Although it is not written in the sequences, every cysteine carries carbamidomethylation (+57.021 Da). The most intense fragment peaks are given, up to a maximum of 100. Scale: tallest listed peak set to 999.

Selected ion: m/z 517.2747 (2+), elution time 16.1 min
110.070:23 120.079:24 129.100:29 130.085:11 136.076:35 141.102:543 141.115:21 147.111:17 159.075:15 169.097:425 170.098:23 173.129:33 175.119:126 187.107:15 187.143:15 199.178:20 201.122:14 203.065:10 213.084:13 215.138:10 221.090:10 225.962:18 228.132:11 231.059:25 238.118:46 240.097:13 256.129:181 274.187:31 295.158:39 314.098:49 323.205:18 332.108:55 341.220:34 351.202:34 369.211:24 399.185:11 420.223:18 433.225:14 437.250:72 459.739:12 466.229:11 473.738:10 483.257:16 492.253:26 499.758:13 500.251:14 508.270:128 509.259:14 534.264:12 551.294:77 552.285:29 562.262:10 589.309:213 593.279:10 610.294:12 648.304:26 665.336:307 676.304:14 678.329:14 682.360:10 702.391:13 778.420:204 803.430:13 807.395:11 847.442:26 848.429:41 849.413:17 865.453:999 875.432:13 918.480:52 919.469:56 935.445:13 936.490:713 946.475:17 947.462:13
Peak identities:
175.12  y1
274.19  y2
437.25  y3
551.29  y4
665.34  y5
778.42  y6
865.45  y7
433.23  y7 2+
936.49  y8
169.10  b2
256.13  b3
369.21  b4
483.26  b5
420.22  y3-NH3
534.26  y4-NH3
648.30  y5-NH3
847.44  y7-H2O
848.43  y7-NH3
918.48  y8-H2O
919.47  y8-NH3
459.74  y8-H2O 2+
238.12  b3-H2O
351.20  b4-H2O
466.23  b5-NH3
141.10  a2
228.13  a3
341.22  a4
508.27  parent-H2O 2+
159.08  internal AS
173.13  internal SL-CO
201.12  internal SL
136.08  imm(Y)
170.10  b2 13C
Likeliest peptide: PASLNNYVR
Confidence in the match: near certain
Modified residues: none
Calculated monoisotopic mass: 1032.5352 Da
Share of listed intensity explained: 82%
Bonds covered: 8 of 8
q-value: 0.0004
Measured neutral mass: 1032.535 Da

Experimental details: Organism(s): Scophthalmus maximus. Recorded for this sample: material: liver lipid droplets; time: 48 hours post-injection; treatment: PBS injection (control). Digestion enzyme: trypsin. Acquired on Q Exactive HF with HCD.